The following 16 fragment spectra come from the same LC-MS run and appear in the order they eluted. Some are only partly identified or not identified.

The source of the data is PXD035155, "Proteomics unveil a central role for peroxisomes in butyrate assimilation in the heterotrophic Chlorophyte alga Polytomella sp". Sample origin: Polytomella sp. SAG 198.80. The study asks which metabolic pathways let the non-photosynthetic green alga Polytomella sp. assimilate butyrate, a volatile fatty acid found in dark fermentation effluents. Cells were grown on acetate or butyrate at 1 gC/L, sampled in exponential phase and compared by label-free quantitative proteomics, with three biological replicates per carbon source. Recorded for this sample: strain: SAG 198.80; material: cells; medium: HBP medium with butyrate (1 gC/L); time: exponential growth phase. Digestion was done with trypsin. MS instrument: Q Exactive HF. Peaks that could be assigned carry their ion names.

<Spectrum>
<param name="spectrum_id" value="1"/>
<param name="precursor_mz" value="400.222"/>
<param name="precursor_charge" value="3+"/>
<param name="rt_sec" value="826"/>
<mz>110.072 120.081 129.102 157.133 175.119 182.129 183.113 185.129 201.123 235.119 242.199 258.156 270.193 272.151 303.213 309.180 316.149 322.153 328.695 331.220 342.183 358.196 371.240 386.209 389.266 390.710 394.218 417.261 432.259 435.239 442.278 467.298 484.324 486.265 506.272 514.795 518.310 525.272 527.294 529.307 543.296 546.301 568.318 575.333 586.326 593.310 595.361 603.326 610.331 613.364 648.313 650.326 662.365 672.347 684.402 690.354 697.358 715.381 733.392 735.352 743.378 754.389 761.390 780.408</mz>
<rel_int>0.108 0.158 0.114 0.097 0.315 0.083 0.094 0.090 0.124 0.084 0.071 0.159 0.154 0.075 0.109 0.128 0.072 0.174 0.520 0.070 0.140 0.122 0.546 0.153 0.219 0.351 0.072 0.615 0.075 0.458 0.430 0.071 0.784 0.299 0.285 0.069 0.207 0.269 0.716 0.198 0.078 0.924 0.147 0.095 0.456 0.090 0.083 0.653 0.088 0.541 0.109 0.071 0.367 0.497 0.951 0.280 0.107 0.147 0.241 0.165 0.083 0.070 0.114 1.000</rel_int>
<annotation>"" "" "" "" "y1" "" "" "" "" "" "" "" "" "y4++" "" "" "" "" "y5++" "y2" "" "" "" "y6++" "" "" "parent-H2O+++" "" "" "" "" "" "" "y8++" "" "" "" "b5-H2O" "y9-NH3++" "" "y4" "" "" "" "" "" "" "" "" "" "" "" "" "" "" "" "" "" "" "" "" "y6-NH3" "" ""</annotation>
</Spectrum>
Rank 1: QVTVDLPDRR
P(correct): 85%

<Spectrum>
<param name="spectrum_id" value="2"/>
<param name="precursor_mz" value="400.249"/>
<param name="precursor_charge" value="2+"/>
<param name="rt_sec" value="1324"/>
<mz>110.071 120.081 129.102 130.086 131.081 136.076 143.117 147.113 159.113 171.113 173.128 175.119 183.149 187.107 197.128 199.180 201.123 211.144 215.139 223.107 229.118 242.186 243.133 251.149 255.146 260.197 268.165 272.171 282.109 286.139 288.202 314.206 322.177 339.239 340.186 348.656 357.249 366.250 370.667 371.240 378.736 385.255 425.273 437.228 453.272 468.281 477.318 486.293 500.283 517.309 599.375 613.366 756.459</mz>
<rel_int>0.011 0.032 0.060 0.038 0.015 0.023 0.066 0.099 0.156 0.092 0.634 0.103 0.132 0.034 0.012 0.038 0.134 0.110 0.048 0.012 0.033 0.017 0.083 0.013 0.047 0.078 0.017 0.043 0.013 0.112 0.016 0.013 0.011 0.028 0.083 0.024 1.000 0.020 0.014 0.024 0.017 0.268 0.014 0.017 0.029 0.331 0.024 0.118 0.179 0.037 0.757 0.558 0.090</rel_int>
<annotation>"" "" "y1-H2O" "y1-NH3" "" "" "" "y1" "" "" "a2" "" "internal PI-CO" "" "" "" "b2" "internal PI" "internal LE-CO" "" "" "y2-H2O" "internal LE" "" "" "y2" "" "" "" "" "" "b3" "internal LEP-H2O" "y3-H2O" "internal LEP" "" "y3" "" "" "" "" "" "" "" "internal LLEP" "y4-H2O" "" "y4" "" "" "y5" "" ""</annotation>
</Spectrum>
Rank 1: SLLEPIK
P(correct): 90%

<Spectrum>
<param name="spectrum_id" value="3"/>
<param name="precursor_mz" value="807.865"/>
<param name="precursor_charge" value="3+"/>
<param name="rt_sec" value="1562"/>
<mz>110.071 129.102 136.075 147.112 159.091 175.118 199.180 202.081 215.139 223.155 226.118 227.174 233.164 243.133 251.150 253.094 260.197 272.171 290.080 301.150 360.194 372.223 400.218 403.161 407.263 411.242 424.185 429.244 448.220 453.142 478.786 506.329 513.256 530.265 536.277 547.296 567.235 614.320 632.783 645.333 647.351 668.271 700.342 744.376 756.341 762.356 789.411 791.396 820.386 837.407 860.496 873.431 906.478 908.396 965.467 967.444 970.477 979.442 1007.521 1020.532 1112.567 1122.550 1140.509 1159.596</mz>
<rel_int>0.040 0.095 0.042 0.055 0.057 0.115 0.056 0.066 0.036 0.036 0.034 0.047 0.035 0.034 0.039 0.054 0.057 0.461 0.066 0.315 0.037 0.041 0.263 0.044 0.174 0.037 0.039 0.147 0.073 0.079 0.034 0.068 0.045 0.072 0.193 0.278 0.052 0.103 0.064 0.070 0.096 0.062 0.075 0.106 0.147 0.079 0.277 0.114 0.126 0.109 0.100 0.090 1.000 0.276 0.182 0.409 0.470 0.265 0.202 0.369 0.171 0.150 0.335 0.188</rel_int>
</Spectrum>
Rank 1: unknown

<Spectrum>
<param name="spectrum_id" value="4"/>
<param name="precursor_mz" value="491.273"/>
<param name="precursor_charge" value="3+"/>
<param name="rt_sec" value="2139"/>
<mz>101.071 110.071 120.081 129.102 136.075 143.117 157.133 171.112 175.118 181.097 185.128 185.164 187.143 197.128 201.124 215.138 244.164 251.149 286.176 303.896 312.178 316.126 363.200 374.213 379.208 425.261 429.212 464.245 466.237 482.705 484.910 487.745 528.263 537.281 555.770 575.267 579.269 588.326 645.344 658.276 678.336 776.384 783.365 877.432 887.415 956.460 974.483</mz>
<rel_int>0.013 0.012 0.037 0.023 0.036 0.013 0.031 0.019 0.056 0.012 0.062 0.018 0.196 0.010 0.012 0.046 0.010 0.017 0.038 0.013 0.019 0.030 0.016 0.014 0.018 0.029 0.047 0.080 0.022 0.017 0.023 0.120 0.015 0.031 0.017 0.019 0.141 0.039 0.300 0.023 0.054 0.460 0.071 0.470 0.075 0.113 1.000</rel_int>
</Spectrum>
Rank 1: unidentified

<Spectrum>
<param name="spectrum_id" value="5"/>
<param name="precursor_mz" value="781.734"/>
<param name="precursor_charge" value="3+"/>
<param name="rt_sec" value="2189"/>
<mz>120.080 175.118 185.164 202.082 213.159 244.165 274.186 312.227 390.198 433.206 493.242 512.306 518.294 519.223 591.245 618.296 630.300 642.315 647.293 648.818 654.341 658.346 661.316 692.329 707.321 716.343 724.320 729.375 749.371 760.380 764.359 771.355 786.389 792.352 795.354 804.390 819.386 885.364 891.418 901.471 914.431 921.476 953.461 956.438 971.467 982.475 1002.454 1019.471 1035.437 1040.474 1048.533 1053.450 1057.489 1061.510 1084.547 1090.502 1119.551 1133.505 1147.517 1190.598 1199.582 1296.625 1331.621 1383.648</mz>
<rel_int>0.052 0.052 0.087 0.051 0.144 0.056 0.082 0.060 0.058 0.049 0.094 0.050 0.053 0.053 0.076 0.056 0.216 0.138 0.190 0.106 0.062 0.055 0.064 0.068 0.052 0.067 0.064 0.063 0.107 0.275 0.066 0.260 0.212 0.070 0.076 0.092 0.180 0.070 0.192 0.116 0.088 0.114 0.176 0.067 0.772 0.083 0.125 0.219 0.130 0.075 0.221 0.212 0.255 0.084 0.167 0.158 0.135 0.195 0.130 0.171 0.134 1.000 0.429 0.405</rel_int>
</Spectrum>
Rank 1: not identified

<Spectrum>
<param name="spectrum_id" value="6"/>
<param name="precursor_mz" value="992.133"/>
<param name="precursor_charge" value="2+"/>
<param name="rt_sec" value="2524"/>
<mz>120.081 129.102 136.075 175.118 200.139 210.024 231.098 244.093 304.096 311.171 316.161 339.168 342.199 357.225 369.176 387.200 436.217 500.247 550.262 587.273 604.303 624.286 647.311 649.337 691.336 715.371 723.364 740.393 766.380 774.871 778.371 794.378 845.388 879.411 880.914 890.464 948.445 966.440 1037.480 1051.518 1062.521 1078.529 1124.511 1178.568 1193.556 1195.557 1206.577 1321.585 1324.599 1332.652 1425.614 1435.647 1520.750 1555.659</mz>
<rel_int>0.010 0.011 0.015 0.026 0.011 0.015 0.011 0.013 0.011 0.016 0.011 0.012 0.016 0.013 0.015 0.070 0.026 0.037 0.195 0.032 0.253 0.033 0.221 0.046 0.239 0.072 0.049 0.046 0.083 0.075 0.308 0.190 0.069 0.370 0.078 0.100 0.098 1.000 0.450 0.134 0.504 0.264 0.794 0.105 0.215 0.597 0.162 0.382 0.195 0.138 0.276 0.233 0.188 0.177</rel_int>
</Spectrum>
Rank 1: no confident match

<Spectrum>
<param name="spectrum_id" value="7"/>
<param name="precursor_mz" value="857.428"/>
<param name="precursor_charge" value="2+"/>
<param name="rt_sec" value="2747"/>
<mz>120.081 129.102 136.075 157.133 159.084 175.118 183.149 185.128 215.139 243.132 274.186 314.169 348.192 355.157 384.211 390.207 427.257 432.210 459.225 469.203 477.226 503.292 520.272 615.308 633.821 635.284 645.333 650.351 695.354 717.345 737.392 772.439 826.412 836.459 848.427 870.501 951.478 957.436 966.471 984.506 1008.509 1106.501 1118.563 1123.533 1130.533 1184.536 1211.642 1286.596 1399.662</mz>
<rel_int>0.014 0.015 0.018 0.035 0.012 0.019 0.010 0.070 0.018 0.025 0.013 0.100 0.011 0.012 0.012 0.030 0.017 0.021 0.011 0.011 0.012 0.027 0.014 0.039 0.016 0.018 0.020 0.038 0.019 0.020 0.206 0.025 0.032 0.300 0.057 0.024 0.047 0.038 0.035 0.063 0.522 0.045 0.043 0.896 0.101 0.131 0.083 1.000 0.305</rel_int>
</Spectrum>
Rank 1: no reliable match
Some peaks fit a peptide that may have been co-isolated: ALELYDGDVSFLTNR (2+), giving 175.12 = y1 | 185.13 = b2 | 314.17 = b3 | 390.21 = y3 | 427.26 = b4 | 503.29 = y4 | 737.39 = y6 | 836.46 = y7 | 1008.51 = y9 | 1123.53 = y10 | 1286.60 = y11

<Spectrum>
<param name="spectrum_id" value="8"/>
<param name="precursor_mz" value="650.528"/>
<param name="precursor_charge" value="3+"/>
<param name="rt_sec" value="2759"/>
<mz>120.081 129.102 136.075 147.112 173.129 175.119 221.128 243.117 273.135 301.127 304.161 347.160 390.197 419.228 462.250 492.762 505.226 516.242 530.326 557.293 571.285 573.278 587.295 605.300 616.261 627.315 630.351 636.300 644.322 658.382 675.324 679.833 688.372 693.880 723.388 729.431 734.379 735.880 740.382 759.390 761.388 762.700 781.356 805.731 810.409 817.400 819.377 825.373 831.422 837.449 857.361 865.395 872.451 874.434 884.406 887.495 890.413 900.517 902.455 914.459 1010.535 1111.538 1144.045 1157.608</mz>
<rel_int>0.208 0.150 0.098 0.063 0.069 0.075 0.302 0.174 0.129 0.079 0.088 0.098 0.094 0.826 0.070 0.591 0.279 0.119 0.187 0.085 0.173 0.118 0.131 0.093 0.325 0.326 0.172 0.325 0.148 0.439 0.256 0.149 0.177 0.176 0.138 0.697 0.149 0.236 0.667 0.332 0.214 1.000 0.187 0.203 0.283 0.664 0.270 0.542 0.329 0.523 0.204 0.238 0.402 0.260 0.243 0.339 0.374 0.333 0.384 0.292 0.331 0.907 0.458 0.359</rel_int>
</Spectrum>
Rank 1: no confident match

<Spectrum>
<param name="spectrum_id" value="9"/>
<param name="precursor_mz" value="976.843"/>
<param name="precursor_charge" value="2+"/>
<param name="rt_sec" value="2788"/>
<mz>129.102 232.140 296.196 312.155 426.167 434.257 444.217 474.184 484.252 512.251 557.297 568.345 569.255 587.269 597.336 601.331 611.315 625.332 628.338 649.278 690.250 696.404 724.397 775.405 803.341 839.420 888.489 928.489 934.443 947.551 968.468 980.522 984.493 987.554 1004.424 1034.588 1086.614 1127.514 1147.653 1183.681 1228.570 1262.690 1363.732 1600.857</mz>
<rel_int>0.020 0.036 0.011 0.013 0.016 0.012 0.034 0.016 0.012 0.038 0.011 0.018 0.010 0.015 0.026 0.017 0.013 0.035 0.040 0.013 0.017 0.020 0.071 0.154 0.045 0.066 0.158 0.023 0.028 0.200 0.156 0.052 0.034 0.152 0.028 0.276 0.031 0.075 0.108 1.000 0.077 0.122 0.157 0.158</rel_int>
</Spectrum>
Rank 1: unassigned

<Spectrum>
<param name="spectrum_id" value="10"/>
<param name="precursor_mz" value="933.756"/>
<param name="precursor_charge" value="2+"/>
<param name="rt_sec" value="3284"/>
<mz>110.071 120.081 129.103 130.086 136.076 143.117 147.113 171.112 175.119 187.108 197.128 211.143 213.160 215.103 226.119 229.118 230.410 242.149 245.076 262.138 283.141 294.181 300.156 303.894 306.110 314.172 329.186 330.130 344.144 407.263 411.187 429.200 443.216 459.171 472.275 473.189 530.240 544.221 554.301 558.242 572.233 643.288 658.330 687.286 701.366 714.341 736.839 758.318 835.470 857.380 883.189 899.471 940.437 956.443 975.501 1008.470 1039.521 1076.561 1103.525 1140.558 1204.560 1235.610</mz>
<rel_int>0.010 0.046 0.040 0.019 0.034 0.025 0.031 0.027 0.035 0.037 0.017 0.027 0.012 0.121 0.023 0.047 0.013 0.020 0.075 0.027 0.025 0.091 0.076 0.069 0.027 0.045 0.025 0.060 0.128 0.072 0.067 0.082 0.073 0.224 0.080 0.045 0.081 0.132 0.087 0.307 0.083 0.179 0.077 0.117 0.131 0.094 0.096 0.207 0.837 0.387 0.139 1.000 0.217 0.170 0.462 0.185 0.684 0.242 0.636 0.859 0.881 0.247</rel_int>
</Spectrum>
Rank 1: unassigned

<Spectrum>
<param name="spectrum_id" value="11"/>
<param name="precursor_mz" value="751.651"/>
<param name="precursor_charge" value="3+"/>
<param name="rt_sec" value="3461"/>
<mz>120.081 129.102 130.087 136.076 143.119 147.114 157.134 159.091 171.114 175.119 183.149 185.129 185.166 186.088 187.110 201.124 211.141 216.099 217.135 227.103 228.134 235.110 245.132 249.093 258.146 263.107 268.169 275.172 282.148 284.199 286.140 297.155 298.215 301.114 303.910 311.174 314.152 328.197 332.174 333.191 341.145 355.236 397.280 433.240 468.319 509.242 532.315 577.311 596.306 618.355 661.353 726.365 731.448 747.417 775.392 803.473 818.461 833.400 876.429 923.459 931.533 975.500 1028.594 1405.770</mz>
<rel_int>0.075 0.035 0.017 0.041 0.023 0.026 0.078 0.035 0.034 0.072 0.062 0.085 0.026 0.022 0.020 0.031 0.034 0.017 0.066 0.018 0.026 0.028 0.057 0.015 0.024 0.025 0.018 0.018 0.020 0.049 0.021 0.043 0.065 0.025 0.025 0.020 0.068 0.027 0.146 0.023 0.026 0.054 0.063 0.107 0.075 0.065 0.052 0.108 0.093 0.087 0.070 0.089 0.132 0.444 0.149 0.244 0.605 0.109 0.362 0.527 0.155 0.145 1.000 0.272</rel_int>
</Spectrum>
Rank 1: unassigned

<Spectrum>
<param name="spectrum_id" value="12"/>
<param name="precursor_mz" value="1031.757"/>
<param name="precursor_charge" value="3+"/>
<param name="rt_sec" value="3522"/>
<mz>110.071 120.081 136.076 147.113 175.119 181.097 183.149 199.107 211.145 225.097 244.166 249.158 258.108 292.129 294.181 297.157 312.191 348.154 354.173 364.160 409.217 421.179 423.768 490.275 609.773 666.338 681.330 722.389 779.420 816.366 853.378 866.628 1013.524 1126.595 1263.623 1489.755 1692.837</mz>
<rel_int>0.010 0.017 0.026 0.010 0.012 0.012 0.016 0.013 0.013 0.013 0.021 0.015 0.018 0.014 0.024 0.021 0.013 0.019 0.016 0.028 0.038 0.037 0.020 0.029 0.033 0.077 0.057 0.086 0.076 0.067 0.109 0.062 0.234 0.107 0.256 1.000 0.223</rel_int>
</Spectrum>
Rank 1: no peptide assigned

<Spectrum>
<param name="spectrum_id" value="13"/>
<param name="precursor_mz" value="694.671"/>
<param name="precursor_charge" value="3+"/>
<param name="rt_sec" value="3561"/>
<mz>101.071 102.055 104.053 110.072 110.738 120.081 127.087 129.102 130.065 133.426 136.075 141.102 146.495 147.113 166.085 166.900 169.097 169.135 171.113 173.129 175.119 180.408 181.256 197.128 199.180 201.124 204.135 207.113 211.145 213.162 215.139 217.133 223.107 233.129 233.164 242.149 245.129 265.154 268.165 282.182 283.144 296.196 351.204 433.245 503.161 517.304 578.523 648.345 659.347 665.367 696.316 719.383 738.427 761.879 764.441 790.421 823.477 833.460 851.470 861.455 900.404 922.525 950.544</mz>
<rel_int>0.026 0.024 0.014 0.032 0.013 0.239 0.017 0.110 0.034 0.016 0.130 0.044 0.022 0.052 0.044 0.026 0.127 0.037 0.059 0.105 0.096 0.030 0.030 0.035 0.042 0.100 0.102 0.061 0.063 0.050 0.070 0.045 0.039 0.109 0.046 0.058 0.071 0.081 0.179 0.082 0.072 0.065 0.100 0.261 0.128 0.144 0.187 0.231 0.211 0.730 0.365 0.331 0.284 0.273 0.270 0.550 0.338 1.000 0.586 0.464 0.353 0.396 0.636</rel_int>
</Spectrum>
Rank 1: unknown

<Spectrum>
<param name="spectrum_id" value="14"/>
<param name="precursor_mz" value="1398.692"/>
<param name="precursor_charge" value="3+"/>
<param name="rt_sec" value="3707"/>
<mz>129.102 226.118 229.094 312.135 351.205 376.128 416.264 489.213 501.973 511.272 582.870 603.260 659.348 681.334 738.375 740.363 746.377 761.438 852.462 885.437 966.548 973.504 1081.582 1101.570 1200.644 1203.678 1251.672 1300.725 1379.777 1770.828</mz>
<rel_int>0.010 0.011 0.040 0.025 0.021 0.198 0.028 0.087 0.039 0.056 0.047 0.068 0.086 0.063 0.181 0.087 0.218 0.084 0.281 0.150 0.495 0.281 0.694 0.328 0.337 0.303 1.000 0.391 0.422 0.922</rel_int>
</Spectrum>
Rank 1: no reliable match

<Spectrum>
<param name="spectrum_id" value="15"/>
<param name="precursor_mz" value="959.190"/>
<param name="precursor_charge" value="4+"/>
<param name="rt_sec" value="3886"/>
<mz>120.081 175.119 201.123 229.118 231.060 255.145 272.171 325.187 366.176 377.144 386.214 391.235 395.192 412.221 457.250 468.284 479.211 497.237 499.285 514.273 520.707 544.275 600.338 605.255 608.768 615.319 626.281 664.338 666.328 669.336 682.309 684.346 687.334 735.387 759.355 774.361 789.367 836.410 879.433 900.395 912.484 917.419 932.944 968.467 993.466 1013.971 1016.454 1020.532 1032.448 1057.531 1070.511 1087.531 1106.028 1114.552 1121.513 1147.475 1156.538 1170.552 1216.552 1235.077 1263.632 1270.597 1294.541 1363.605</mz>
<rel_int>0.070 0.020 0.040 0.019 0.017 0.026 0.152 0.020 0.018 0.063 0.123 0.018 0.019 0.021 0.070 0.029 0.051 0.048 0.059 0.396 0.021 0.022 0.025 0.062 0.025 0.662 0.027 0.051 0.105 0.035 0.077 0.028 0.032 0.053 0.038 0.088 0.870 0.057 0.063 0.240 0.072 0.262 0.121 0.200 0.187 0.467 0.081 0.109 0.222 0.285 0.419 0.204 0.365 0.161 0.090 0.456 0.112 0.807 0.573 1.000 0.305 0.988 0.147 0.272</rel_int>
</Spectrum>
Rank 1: no confident match

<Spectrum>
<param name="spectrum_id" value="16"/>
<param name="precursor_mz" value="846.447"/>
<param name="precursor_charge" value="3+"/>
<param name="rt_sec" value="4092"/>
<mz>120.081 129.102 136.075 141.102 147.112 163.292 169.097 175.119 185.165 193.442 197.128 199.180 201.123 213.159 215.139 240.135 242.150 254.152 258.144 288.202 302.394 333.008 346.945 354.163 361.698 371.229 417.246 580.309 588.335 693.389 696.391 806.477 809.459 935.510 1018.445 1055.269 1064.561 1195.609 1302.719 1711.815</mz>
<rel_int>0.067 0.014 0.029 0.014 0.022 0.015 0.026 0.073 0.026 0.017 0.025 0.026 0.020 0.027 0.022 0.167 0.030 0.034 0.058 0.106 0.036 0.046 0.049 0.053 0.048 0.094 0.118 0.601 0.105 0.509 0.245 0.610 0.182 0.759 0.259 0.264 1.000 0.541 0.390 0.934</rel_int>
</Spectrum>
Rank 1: not identified